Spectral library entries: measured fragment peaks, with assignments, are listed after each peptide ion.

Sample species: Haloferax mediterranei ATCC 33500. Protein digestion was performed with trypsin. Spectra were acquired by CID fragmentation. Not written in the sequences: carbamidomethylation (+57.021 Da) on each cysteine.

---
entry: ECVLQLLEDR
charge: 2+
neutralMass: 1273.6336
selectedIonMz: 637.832
mz_values: [60.056, 72.080, 84.079, 86.096, 102.053, 112.086, 137.078, 147.078, 158.090, 241.078, 288.099, 290.082, 361.183, 371.137, 389.143, 413.745, 419.188, 420.191, 472.523, 496.175, 519.956, 564.751, 595.998, 600.222, 606.427, 615.280, 631.647, 645.355, 711.281, 725.264, 733.329, 736.320, 736.931, 739.826, 743.364, 773.415, 816.415, 886.360, 886.493, 892.373]
intensity_values: [27, 39, 38, 100, 29, 25, 32, 47, 31, 28, 22, 49, 23, 32, 58, 31, 25, 32, 39, 23, 39, 27, 24, 40, 26, 34, 30, 25, 33, 24, 22, 35, 24, 29, 23, 72, 27, 32, 36, 35]
assignment: [null, "immonium V", null, "immonium L/I", "a1", "immonium R-NH3", null, null, "y1-NH3", null, null, "b2", null, "b3-H2O", "b3", null, "y3", null, null, null, null, null, null, null, null, null, null, "y5", null, null, null, null, null, null, "b6", "y6", null, null, "y7", null]
Confidence in the match: 0.90

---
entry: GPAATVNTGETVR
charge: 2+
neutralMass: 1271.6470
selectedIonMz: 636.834
mz_values: [70.064, 72.079, 127.087, 141.101, 155.080, 158.089, 169.096, 175.118, 186.121, 213.124, 226.119, 240.134, 252.128, 269.159, 297.156, 309.152, 325.178, 353.180, 370.209, 375.240, 380.192, 398.205, 469.275, 479.266, 497.271, 506.266, 561.299, 605.744, 608.816, 619.309, 627.825, 662.348, 694.345, 759.364, 776.390, 875.458, 976.505, 1047.546, 1048.537, 1118.573]
intensity_values: [14, 11, 40, 8, 60, 8, 8, 26, 7, 11, 75, 8, 7, 50, 82, 8, 9, 10, 9, 7, 18, 25, 18, 37, 27, 7, 29, 7, 7, 9, 83, 25, 7, 7, 100, 73, 82, 24, 14, 24]
assignment: ["immonium P", "immonium V", "a2", "int. PA-CO", "b2", null, "int. PA", "y1", null, null, "b3", "int. PAA", null, "a4", "b4", null, null, null, "a5", "y3", "b5-H2O", "b5", "a6", "b6-H2O", "b6", null, "y5", null, null, null, "parent-H2O++", "y6", "b8-H2O", "y7-NH3", "y7", "y8", "y9", "y10", null, "y11"]
Confidence in the match: 0.99

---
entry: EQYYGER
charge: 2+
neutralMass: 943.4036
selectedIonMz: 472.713
mz_values: [60.043, 84.044, 88.038, 102.052, 117.057, 123.116, 129.063, 136.075, 137.081, 147.075, 158.093, 163.099, 175.116, 183.108, 187.068, 195.077, 212.099, 223.071, 240.096, 258.110, 265.954, 326.545, 344.148, 349.747, 350.147, 361.184, 377.701, 403.161, 406.820, 412.860, 421.178, 426.843, 524.243, 538.226, 566.218, 574.364, 591.257, 687.309, 763.320, 792.360]
intensity_values: [10, 33, 17, 16, 12, 14, 32, 65, 16, 11, 13, 7, 29, 8, 12, 9, 21, 14, 52, 9, 11, 14, 13, 8, 15, 100, 11, 25, 9, 8, 12, 7, 62, 8, 11, 14, 12, 72, 12, 7]
assignment: [null, "immonium E-H2O", null, null, null, null, null, "immonium Y", null, null, "y1-NH3", null, "y1", null, null, null, null, null, "b2-H2O", "b2", null, null, null, null, null, "y3", null, "b3-H2O", null, null, "b3", null, "y4", null, "b4-H2O", null, null, "y5", null, null]
Confidence in the match: 0.99